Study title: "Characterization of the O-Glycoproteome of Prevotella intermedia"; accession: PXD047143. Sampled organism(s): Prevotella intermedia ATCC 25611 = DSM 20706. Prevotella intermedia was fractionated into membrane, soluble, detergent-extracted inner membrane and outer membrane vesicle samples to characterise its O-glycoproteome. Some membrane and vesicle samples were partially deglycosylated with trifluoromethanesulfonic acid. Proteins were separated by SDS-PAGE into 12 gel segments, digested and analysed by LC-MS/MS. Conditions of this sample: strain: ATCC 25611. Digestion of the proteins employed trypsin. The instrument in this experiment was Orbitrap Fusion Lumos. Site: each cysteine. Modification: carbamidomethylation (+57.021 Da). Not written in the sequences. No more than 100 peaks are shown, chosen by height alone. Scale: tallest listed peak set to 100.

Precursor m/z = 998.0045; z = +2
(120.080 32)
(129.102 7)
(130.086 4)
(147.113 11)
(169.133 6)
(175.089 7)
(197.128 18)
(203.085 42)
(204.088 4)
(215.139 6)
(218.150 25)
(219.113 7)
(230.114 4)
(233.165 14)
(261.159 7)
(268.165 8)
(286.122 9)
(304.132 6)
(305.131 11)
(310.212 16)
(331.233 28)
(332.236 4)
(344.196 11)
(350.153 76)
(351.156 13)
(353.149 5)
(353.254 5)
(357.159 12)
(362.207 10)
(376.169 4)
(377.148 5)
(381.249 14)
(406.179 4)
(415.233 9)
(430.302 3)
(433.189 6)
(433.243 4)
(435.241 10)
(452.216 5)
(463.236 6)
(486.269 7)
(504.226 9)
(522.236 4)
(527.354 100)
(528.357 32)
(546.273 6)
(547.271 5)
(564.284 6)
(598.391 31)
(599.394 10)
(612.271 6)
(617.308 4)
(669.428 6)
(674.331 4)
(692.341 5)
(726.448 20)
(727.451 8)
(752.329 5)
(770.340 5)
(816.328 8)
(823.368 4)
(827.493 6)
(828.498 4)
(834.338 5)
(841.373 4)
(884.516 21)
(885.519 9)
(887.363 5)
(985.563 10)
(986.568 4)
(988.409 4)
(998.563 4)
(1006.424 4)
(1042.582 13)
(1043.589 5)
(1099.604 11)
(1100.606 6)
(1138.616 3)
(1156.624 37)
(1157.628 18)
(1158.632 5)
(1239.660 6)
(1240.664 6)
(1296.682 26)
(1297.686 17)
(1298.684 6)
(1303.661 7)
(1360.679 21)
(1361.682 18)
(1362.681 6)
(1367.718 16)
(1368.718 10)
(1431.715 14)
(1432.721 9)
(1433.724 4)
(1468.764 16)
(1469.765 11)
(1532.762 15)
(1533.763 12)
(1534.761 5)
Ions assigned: 120.080 imm F, 129.102 y1-H2O, 130.086 y1-NH3, 147.113 y1, 169.133 int. PV-CO, 175.089 a2, 197.128 int. PV, 203.085 b2, 204.088 b2 M+1, 215.139 int. IT, 218.150 y2, 219.113 int. AF, 230.114 int. TAG, 233.165 int. FI-CO, 261.159 int. FI, 268.165 int. APV, 310.212 int. PVI, 331.233 y3, 332.236 y3 M+1, 344.196 int. FIT-H2O, 350.153 b3, 351.156 b3 M+1, 362.207 int. FIT, 377.148 int. TAGM[Oxidation], 381.249 int. APVI, 430.302 y4, 433.243 int. AFIT, 435.241 a4, 463.236 b4, 527.354 y5, 528.357 y5 M+1, 546.273 b5-H2O, 564.284 b5, 598.391 y6, 599.394 y6 M+1, 617.308 b6-H2O, 669.428 y7, 674.331 b7-H2O, 692.341 b7, 726.448 y8, 727.451 y8 M+1, 827.493 y9, 828.498 y9 M+1, 884.516 y10, 885.519 y10 M+1, 985.563 y11, 986.568 y11 M+1, 1042.582 y12, 1043.589 y12 M+1, 1099.604 y13, 1100.606 y13 M+1, 1138.616 y14-H2O, 1156.624 y14, 1157.628 y14 M+1, 1158.632 y14 M+2, 1239.660 y15-CH4SO, 1240.664 y15-CH4SO M+1, 1296.682 y16-CH4SO, 1297.686 y16-CH4SO M+1, 1298.684 y16-CH4SO M+2, 1303.661 y15, 1360.679 y16, 1361.682 y16 M+1, 1362.681 y16 M+2, 1367.718 y17-CH4SO, 1368.718 y17-CH4SO M+1, 1431.715 y17, 1432.721 y17 M+1, 1433.724 y17 M+2, 1468.764 y18-CH4SO, 1469.765 y18-CH4SO M+1, 1532.762 y18, 1533.763 y18 M+1, 1534.761 y18 M+2
Possible identities:
1. MAFITAGM[Oxidation]GGGTGTGAAPVIAK	confident, 99%
Modifications: oxidation on M8
Chemical formula: C86H143N23O27S2
Theoretical neutral mass: 1993.9965 Da
Precursor mass error: -1.0 ppm
Bond coverage: 20 of 21
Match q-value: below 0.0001
Protein: Cell division protein FtsZ (ftsZ, A0A1P8JI24)
Organism: Prevotella intermedia
Precursor neutral mass: 1993.994 Da